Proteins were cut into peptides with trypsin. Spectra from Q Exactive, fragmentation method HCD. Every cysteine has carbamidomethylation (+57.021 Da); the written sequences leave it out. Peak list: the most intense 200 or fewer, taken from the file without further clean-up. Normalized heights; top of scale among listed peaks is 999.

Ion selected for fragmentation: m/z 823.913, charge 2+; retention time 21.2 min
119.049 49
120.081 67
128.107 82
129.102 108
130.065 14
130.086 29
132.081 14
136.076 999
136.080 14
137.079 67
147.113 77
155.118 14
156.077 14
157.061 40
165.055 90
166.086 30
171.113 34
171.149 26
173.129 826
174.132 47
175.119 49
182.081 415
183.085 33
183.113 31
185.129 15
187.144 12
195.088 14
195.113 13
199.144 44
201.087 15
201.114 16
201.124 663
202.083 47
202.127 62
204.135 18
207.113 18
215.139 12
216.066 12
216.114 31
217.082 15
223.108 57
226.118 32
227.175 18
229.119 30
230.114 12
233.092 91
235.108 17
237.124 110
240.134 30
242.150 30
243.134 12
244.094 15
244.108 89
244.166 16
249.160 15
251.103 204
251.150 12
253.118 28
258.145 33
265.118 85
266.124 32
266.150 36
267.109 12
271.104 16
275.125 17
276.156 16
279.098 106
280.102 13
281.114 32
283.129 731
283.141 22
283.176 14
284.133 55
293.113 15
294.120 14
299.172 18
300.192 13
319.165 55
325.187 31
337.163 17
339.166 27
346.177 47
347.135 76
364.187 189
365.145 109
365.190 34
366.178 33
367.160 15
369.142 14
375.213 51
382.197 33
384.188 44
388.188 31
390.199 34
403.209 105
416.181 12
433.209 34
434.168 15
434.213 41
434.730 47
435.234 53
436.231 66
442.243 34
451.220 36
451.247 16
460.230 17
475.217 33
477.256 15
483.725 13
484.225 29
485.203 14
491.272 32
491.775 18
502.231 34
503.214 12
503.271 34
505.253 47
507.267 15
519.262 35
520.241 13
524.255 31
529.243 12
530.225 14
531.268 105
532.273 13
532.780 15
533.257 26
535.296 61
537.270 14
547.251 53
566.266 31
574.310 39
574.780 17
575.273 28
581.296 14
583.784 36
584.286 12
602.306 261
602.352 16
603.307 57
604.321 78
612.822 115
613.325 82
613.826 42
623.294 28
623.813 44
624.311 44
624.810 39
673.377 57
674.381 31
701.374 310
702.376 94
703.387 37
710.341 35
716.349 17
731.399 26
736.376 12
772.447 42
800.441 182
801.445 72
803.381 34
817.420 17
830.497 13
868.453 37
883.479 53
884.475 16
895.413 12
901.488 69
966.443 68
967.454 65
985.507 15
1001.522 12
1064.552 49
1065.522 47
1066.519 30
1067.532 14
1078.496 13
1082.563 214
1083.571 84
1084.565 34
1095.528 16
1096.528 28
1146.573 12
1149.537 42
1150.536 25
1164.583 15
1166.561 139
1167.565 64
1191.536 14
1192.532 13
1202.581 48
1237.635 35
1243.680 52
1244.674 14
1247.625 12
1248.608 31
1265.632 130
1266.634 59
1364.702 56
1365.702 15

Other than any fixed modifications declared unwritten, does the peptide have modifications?
None to report.

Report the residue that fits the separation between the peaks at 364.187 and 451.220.
The interval measures 87.033 and matches serine (S), residue mass 87.032.

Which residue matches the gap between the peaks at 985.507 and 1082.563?
The residue mass of proline (P) is 97.053, which matches the gap of 97.056.

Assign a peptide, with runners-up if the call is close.
- SIYSNPPAHGAAVVTY 99%

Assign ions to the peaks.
{"136.076": "imm(Y)", "137.079": "imm(Y) isotope", "171.113": "internal AV", "171.149": "internal VV-CO", "173.129": "a2", "174.132": "a2 isotope", "182.081": "y1", "183.085": "y1 isotope", "183.113": "b2-H2O", "195.088": "internal HG", "195.113": "internal PP", "199.144": "internal VV", "201.124": "b2", "202.083": "internal SN", "202.127": "b2 isotope", "223.108": "internal YS-CO", "233.092": "internal YS-H2O", "242.150": "internal AAV", "251.103": "internal YS", "265.118": "y2-H2O", "266.124": "internal AHG", "266.150": "internal PPA", "283.129": "y2", "284.133": "y2 isotope", "299.172": "internal GAAV", "300.192": "internal VVT", "337.163": "internal AHGA", "346.177": "b3-H2O", "347.135": "internal YSN-H2O", "364.187": "b3", "365.145": "internal YSN", "365.190": "b3 isotope", "382.197": "y3", "403.209": "internal PPAH", "433.209": "b4-H2O", "434.213": "internal PAHGA", "451.220": "b4", "460.230": "internal PPAHG", "505.253": "internal PAHGAA", "531.268": "internal PPAHGA", "532.273": "internal PPAHGA isotope", "532.780": "y11-H2O++", "547.251": "b5-H2O", "574.780": "b12-H2O++", "575.273": "b12-NH3++", "583.784": "b12++", "584.286": "b12++ isotope", "817.420": "y8", "985.507": "y10", "1064.552": "y11-H2O", "1067.532": "a11", "1078.496": "b11-NH3", "1082.563": "y11", "1083.571": "y11 isotope", "1084.565": "y11 2nd isotope", "1095.528": "b11", "1149.537": "b12-NH3", "1150.536": "b12-NH3 isotope", "1166.561": "b12", "1167.565": "b12 isotope", "1237.635": "a13", "1247.625": "b13-H2O", "1248.608": "b13-NH3", "1265.632": "b13", "1266.634": "b13 isotope", "1364.702": "b14", "1365.702": "b14 isotope"}

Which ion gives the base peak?
m/z 136.076: imm(Y), the immonium ion of tyrosine.